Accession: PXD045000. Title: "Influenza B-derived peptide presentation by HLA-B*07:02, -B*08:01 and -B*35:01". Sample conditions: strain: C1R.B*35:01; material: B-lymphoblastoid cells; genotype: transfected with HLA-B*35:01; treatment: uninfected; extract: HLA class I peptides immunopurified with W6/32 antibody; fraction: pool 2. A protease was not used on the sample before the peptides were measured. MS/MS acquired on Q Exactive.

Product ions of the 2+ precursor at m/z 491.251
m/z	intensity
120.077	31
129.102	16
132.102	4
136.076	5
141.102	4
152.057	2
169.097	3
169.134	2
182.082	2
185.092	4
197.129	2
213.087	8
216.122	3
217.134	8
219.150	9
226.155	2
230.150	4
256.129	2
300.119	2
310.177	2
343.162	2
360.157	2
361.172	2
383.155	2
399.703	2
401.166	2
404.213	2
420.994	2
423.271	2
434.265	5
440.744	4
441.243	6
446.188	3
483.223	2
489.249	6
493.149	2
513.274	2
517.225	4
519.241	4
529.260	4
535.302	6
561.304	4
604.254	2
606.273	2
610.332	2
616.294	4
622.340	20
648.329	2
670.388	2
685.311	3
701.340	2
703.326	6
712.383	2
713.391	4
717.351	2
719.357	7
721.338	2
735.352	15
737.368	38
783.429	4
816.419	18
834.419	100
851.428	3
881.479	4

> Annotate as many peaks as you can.
132.102 (y(1) +L); 434.265 (y(4) +KSS); 622.340 (y(6) +ST); 737.368 (y(7) +D); 834.419 (y(8) +P); 360.157 (b(3) +FPD); 719.357 (y(7)-H2O); 217.134 (a(2)); 185.092 (PD-CO internal); 213.087 (PD internal); 230.150 (TK internal); 300.119 (PDS internal); 401.166 (PDST internal); 404.213 (STKS internal); 529.260 (PDSTK internal); 616.294 (PDSTKS internal)

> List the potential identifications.
FPDSTKSSL (prob. 99%)

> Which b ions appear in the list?
b3.

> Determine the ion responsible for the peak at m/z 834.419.
Assignment for m/z 834.419: y(8), i.e. the last 8 residues (PDSTKSSL), charge 1+.

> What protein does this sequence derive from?
Flap endonuclease GEN homolog 1 (GEN1, Q17RS7), residues 867 to 875.

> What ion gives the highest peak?
m/z 834.419 is assigned as y(8), that is, the last 8 residues (PDSTKSSL), charge 1+.